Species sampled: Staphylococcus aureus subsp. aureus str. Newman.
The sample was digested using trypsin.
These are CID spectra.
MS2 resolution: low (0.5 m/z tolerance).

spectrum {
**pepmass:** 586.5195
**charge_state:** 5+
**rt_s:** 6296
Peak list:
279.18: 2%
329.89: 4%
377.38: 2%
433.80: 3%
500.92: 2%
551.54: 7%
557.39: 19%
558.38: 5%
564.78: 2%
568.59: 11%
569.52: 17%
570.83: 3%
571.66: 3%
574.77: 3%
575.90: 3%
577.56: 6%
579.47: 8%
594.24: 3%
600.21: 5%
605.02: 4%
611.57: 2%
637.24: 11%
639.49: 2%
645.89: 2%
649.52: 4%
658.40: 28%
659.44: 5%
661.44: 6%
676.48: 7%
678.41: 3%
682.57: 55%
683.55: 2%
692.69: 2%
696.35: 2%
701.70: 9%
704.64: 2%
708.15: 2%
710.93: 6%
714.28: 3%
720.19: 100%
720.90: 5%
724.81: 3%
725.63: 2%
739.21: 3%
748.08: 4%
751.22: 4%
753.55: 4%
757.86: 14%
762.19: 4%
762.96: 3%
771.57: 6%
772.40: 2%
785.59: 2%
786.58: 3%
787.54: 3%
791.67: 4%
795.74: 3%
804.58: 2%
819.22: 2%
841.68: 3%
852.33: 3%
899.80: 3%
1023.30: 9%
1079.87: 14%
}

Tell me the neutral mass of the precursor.
By the relation M = (m/z − 1.00728) × 5, M is 2927.561 Da.

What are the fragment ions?
557.39 -> y5; 558.38 -> y5 13C; 568.59 -> y15-H2O+++ or b14+++; 637.24 -> b5; 658.40 -> y6; 659.44 -> y6 13C; 682.57 -> b17+++ or y12-H2O++; 720.19 -> b18+++; 748.08 -> y13++; 753.55 -> y7-H2O; 757.86 -> b19+++; 771.57 -> y7; 772.40 -> y7 13C; 1023.30 -> b17++; 1079.87 -> b18++

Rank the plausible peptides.
ETIRHPETDEIIIRPDELITPEIAK (firm)

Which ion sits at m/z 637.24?
For m/z 637.24, the assignment is b5: the first 5 residues (ETIRH), charge 1+.

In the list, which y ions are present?
y5, y6, y7 and y13.

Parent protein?
DNA-directed RNA polymerase subunit beta' (rpoC, P0C1T4), residues 854 to 878; number of other genes with the same peptide: 1.